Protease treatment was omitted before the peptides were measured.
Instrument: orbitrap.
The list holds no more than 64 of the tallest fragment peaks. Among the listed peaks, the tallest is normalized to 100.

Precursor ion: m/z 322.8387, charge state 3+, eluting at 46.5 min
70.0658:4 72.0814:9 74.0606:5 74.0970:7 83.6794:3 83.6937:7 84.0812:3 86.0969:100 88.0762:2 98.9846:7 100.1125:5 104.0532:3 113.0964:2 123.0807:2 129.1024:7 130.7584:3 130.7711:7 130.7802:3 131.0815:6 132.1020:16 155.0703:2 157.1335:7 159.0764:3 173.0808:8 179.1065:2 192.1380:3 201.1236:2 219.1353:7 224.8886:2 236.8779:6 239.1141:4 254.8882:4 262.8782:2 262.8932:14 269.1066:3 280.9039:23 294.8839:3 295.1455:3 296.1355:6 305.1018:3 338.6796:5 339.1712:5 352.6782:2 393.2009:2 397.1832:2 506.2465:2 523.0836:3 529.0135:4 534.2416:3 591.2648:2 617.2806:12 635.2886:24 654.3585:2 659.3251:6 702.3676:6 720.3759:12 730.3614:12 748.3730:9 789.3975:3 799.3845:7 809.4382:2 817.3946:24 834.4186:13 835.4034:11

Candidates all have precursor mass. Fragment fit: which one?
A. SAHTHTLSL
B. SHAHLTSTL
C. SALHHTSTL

The peptide is SAHTHTLSL (A). Matched b and y ions per candidate: 9 for A, 3 for B and 3 for C.

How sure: 99%
Assignments: 132.1020 is y1 | 219.1353 is y2 | 159.0764 is b2 | 296.1355 is b3 | 397.1832 is b4 | 534.2416 is b5 | 635.2886 is b6 | 748.3730 is b7 | 835.4034 is b8 | 201.1236 is y2-H2O | 617.2806 is b6-H2O | 730.3614 is b7-H2O | 817.3946 is b8-H2O | 131.0815 is a2 | 506.2465 is a5 | 720.3759 is a7 | 239.1141 is int. HT | 74.0606 is immonium T | 86.0969 is immonium L/I